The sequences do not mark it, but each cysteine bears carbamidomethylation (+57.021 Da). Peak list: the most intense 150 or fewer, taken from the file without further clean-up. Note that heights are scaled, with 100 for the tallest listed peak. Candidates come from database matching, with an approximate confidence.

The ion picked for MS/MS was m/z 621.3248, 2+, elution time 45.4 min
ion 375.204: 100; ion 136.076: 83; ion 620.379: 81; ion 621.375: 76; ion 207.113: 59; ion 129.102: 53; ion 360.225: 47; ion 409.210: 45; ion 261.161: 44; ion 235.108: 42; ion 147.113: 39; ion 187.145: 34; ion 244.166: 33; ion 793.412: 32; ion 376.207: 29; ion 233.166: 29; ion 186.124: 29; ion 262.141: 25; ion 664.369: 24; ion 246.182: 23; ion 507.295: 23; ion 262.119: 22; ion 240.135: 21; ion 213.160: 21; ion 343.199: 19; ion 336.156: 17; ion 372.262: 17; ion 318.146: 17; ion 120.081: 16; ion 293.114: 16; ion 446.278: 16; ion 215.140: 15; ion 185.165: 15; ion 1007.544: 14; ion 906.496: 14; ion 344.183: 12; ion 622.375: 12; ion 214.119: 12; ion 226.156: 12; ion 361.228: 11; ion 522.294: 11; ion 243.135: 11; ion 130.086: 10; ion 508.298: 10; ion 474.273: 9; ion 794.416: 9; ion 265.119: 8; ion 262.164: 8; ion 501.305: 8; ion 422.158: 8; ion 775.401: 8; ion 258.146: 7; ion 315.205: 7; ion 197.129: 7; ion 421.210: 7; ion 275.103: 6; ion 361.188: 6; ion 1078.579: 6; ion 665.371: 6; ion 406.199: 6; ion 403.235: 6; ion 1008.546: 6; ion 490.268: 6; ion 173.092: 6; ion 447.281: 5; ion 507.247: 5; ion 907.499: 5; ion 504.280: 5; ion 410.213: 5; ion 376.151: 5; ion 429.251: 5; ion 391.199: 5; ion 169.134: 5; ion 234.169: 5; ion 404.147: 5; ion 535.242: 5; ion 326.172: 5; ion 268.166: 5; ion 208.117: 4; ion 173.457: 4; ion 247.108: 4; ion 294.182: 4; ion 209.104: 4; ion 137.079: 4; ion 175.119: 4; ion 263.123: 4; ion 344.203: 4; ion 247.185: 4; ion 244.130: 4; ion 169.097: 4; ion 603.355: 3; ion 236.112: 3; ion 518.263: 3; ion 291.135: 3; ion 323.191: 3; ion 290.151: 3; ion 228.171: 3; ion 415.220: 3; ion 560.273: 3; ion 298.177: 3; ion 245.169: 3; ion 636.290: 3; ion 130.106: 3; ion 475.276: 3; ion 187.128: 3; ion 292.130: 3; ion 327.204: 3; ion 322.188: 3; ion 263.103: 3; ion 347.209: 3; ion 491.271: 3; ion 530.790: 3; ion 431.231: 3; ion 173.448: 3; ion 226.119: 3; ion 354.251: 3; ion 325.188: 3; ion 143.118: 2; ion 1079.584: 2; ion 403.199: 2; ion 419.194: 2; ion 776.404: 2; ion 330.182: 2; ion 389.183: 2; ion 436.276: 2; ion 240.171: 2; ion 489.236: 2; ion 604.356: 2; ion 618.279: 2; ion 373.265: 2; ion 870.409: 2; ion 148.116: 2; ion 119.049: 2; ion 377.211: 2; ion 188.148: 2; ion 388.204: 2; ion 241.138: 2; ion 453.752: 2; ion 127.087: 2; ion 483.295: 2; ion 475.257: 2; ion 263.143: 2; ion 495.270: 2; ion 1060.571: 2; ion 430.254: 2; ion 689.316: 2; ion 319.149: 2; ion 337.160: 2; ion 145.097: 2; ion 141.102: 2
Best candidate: YATLEYEKPK, probability 99%
Calculated mass: 1240.6340 Da
Precursor mass error: +0.9 ppm
Matched intensity: 37%
Backbone bonds with an ion: 9 of 9
From protein: Organic solvent tolerance protein OstA (HMPREF0397_0253, D5RAL8)
Residues: 930-939
Organism: Fusobacterium nucleatum
Neutral mass: 1240.635 Da
Residues the ladder does not order: none
Identified fragments:
* 147.113 = y1
* 244.166 = y2
* 372.262 = y3
* 501.305 = y4
* 664.369 = y5
* 793.412 = y6
* 906.496 = y7
* 453.752 = y7^2
* 1007.544 = y8
* 504.280 = y8^2
* 1078.579 = y9
* 235.108 = b2
* 336.156 = b3
* 129.102 = y1-H2O
* 130.086 = y1-NH3
* 226.156 = y2-H2O
* 354.251 = y3-H2O
* 483.295 = y4-H2O
* 775.401 = y6-H2O
* 388.204 = y6-H2O^2
* 495.270 = y8-H2O^2
* 1060.571 = y9-H2O
* 530.790 = y9-H2O^2
* 318.146 = b3-H2O
* 431.231 = b4-H2O
* 560.273 = b5-H2O
* 207.113 = a2
* 326.172 = TLE-H2O internal
* 344.183 = TLE internal
* 403.199 = YEK-H2O internal
* 404.147 = EYE-H2O internal
* 406.199 = LEY internal
* 415.220 = ATLE internal
* 421.210 = YEK internal
* 422.158 = EYE internal
* 507.247 = TLEY internal
* 518.263 = YEKP internal
* 535.242 = LEYE internal
* 136.076 = Imm-Y
* 130.106 = y1-H2O M+1
* 137.079 = Imm-Y M+1
* 148.116 = y1 M+1
* 208.117 = a2 M+1
* 236.112 = b2 M+1
* 245.169 = y2 M+1
* 319.149 = b3-H2O M+1
* 337.160 = b3 M+1
* 373.265 = y3 M+1
* 665.371 = y5 M+1
* 776.404 = y6-H2O M+1
* 794.416 = y6 M+1
* 907.499 = y7 M+1
* 1008.546 = y8 M+1
* 1079.584 = y9 M+1

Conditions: The sample was sourced from Fusobacterium nucleatum subsp. nucleatum ATCC 23726. The study maps transcript 5' and 3' ends in Fusobacterium nucleatum and characterises FoxJ, a sigma E-dependent small RNA. Proteomics compared cells overexpressing FoxJ from a plasmid with empty-plasmid controls, by analysis of an excised SDS gel band and by label-free total proteome analysis. Experimental condition: strain: ATCC 23726; material: cells; genome: NZ_CP028109.1. Protease used: trypsin. Fragment spectra were generated by HCD and measured on Orbitrap Fusion.